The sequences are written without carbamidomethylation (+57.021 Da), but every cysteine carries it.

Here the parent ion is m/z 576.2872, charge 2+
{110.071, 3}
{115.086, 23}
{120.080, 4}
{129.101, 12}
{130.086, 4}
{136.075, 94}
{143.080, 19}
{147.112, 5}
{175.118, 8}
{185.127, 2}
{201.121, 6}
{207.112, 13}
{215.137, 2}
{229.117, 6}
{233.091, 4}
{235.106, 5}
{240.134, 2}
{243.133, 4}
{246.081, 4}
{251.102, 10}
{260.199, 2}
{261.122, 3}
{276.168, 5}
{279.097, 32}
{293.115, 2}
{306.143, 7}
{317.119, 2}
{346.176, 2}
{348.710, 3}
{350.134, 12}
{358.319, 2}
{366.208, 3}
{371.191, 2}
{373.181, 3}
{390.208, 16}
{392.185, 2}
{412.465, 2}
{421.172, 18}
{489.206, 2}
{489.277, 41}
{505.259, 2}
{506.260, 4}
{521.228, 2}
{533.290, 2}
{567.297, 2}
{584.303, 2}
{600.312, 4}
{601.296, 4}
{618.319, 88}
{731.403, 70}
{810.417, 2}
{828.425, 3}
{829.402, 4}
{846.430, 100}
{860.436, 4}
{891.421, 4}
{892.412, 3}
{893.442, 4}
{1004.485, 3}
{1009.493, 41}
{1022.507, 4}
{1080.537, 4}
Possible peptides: {"AAYDIEVNTR": "99%"}
Molecular formula: C49H78N14O18
Monoisotopic mass: 1150.5619 Da
Share of listed intensity explained: 86%
Protein's organism: Homo sapiens
Residues the ladder does not order: none
Marked peaks: a2+ 115.09; immonium Y 136.08; b2+ 143.08; y1+ 175.12; int DI-CO 201.12; int AY-CO 207.11; int IE-CO 215.14; int DI 229.12; int AY 235.11; int IE 243.13; int YD-CO 251.10; y2+ 276.17; int YD 279.10; b3+ 306.14; int AYD 350.13; y6++ 366.21; y3-NH3+ 373.18; y3+ 390.21; b4+ 421.17; y4+ 489.28; y8++ 505.26; y5-H2O+ 600.31; y5-NH3+ 601.30; y5+ 618.32; y6+ 731.40; y7-H2O+ 828.43; y7-NH3+ 829.40; y7+ 846.43; y8+ 1009.49; y9+ 1080.54

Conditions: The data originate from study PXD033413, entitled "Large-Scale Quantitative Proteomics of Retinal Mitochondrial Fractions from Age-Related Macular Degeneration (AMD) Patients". The analysed material came from Homo sapiens. The sample: material: retinal pigment epithelium, organelle-enriched fraction; clinical group: early AMD (Minnesota Grading System stage 2). The digestion used trypsin. Acquired on Orbitrap Fusion Lumos.